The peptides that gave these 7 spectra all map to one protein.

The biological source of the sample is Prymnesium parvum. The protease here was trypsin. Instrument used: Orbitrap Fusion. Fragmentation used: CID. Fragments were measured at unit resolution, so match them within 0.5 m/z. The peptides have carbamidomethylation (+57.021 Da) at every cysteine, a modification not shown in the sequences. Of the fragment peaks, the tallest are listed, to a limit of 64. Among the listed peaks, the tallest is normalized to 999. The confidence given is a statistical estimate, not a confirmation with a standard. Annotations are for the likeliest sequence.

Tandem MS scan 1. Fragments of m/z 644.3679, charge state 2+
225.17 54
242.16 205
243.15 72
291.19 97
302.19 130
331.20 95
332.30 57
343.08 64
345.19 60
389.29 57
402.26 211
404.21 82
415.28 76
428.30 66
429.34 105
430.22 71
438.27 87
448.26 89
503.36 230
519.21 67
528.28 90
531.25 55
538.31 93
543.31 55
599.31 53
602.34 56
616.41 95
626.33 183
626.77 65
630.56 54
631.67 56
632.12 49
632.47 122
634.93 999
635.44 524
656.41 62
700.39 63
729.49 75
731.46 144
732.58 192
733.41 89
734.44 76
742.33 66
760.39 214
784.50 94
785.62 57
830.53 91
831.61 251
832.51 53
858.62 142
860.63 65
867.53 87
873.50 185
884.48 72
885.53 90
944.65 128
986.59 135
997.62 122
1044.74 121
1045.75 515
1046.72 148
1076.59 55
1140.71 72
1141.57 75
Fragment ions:
- 291.19: y3
- 404.21: y4
- 503.36: y5
- 632.47: y6
- 760.39: y7
- 873.50: y8
- 986.59: y9
- 543.31: y10++
- 302.19: b3
- 415.28: b4
- 528.28: b5
- 656.41: b6
- 884.48: b8
- 997.62: b9
- 1141.57: b11
- 428.30: y8-H2O++
- 867.53: b8-NH3
- 634.93: precursor-H2O++
ID: MAVILQEVIGSK - 0.99

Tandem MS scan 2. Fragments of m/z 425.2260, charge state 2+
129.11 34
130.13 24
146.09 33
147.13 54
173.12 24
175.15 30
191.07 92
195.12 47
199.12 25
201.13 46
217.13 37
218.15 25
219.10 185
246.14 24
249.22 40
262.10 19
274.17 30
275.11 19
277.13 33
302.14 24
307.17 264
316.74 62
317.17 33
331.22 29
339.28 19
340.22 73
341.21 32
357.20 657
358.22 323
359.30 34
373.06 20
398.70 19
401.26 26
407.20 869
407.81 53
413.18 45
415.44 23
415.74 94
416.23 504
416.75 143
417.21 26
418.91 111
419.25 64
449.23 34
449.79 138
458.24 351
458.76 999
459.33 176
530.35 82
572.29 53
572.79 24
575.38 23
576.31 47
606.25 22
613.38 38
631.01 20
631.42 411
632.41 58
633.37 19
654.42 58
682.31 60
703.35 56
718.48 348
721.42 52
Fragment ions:
- 147.13: y1
- 218.15: y2
- 331.22: y3
- 459.33: y4
- 530.35: y5
- 631.42: y6
- 718.48: y7
- 219.10: b2
- 703.35: b7
- 129.11: y1-H2O
- 613.38: y6-H2O
- 307.17: y6-H2O++
- 302.14: b3-H2O
- 191.07: a2
- 416.23: precursor-H2O++
ID: MSTAQIAK - 0.99

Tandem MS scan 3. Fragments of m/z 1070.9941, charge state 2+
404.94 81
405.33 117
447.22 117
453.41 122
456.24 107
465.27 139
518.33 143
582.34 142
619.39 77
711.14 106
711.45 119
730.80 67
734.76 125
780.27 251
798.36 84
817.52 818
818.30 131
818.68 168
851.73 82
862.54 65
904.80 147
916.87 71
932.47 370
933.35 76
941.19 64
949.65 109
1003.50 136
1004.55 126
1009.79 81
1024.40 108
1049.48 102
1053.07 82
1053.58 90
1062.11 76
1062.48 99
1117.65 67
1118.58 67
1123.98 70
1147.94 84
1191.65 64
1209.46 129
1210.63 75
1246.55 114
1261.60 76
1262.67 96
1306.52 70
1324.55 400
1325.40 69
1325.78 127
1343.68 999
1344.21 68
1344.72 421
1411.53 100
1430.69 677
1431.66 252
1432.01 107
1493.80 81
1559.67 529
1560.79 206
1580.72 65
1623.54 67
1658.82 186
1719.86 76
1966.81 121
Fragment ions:
- 405.33: y3
- 518.33: y4
- 619.39: y5
- 817.52: y7
- 932.47: y8
- 1003.50: y9
- 1117.65: y10
- 1246.55: y11
- 1343.68: y12
- 1430.69: y13
- 1559.67: y14
- 1658.82: y15
- 582.34: b5
- 711.45: b6
- 798.36: b7
- 1024.40: b9
- 1209.46: b11
- 1324.55: b12
- 1966.81: b18
- 465.27: b4-H2O
- 1191.65: b11-H2O
- 1306.52: b12-H2O
- 1719.86: b16-NH3
- 780.27: b7-H2O or y14++
- 1062.11: precursor-H2O++
- 933.35: y8 isotope
- 1210.63: b11 isotope
- 1325.40: b12 isotope
- 1431.66: y13 isotope
- 1560.79: y14 isotope
ID: M[Oxidation]TSFVESPENADPTTLMVR - 0.99

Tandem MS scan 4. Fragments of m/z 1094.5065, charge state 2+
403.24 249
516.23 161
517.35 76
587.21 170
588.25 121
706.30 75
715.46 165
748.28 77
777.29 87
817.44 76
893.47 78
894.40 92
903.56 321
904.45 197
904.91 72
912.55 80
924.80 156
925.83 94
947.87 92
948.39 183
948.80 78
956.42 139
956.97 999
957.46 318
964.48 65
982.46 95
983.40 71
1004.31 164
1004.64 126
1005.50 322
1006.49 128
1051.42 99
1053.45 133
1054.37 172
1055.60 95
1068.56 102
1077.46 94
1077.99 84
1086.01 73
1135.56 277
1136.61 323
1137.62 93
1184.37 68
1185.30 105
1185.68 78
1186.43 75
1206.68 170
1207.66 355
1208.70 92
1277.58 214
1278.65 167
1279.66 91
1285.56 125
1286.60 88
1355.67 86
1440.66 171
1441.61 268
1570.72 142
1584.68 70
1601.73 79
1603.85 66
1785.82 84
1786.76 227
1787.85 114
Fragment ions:
- 403.24: y4
- 516.23: y5
- 587.21: y6
- 715.46: y7
- 903.56: y9
- 1004.64: y10
- 1135.56: y11
- 1206.68: y12
- 1277.58: y13
- 1440.66: y14
- 956.42: y18++
- 748.28: b6
- 982.46: b8
- 1053.45: b9
- 1184.37: b10
- 1285.56: b11
- 1601.73: b14
- 1785.82: b16
- 893.47: b7-H2O
- 894.40: b7-NH3
- 964.48: b8-H2O
- 1355.67: b12-NH3
- 1584.68: b14-NH3
- 904.45: y9 isotope
- 983.40: b8 isotope
- 1278.65: y13 isotope
- 1286.60: b11 isotope
ID: YLPNMEYAAMTSTQALGNGR - 0.99

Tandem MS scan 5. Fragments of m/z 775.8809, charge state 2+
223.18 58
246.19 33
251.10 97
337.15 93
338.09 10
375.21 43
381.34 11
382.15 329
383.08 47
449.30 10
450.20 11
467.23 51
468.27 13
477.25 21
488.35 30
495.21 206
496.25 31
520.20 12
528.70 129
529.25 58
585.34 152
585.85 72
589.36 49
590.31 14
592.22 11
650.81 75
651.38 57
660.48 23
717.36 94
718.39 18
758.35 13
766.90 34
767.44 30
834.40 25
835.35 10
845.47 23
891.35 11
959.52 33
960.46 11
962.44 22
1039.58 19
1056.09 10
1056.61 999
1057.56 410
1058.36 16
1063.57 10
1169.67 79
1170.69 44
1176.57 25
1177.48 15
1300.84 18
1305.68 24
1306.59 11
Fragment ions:
- 246.19: y2
- 375.21: y3
- 488.35: y4
- 589.36: y5
- 660.48: y6
- 717.36: y7
- 845.47: y8
- 959.52: y9
- 1056.61: y10
- 528.70: y10++
- 1169.67: y11
- 585.34: y11++
- 650.81: y12++
- 251.10: b2
- 382.15: b3
- 495.21: b4
- 834.40: b7
- 962.44: b9
- 1176.57: b11
- 1305.68: b12
- 477.25: b4-H2O
- 223.18: a2
- 467.23: a4
- 766.90: precursor-H2O++
- 383.08: b3 isotope
- 496.25: b4 isotope
- 590.31: y5 isotope
- 718.39: y7 isotope
- 835.35: b7 isotope
- 960.46: y9 isotope
- 1057.56: y10 isotope
- 1170.69: y11 isotope
- 1177.48: b11 isotope
- 1306.59: b12 isotope
ID: SYMLPNQGATLEAR - 0.99

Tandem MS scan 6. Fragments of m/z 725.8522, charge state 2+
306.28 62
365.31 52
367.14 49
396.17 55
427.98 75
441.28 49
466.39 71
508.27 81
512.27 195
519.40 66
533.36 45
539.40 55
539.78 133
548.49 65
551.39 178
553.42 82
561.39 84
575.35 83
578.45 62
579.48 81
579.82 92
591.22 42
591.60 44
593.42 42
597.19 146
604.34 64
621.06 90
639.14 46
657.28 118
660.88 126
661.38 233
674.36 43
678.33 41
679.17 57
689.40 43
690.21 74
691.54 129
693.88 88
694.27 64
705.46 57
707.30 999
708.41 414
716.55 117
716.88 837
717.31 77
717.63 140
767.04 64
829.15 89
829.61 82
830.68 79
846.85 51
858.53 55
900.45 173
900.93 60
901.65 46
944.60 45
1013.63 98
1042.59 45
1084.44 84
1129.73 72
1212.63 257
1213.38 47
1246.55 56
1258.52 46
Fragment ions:
- 441.28: y3
- 512.27: y4
- 829.61: y7
- 900.45: y8
- 1013.63: y9
- 1084.44: y10
- 1212.63: y11
- 657.28: y12++
- 367.14: b3
- 551.39: b5
- 533.36: b5-H2O
- 604.34: b6-H2O
- 691.54: b7-H2O
- 1258.52: b12-H2O
- 716.88: precursor-H2O++
ID: HTQALASETAHER - 0.99

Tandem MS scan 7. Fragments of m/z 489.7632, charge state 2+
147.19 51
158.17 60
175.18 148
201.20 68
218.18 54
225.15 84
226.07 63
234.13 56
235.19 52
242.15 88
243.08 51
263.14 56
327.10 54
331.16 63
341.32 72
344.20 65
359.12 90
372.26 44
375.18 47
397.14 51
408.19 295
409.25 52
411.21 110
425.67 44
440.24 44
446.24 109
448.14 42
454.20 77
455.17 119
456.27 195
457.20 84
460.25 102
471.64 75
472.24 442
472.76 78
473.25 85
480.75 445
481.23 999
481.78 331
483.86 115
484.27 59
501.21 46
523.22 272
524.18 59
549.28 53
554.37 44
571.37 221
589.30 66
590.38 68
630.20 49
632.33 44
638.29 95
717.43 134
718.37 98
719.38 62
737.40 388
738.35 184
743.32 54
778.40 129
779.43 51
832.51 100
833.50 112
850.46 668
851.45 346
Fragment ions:
- 147.19: y1
- 408.19: y3
- 523.22: y4
- 638.29: y5
- 737.40: y6
- 850.46: y7
- 242.15: b2
- 341.32: b3
- 456.27: b4
- 571.37: b5
- 832.51: b7
- 833.50: y7-NH3
- 225.15: b2-NH3
- 554.37: b5-NH3
- 481.23: precursor-H2O++
- 409.25: y3 isotope
- 524.18: y4 isotope
- 738.35: y6 isotope
- 851.45: y7 isotope
ID: KLVDDFNK - 0.99

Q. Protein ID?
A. Pyruvate phosphate dikinase AMP/ATP-binding domain-containing protein (AB1Y20_016563, A0AB34IA73).

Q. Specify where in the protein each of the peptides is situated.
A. KLVDDFNK (63-70), HTQALASETAHER (275-287), MTSFVESPENADPTTLMVR (496-514), SYMLPNQGATLEAR (633-646), MAVILQEVIGSK (682-693), YLPNMEYAAMTSTQALGNGR (911-930), MSTAQIAK (948-955).

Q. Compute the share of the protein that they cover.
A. 94 of its 1113 residues (8%).